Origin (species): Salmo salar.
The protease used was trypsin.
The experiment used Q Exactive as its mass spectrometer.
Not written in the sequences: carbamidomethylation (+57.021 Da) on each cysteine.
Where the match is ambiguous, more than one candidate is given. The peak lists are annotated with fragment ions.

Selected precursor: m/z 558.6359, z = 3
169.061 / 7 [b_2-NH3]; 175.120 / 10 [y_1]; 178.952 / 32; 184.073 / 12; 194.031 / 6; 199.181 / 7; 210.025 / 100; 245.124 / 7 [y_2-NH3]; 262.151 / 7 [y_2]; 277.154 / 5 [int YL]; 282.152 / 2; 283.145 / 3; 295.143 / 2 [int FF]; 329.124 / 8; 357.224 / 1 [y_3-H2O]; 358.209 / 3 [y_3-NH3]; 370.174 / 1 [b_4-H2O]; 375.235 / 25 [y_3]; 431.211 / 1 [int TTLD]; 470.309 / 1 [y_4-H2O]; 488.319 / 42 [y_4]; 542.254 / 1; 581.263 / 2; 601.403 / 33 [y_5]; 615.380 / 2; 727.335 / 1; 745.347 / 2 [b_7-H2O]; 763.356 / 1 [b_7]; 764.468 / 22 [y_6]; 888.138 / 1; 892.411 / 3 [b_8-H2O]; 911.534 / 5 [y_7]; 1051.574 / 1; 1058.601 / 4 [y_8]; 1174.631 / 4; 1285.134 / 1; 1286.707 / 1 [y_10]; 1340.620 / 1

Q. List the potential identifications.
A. GQTTLDFFYLIISR
Match probability: 99%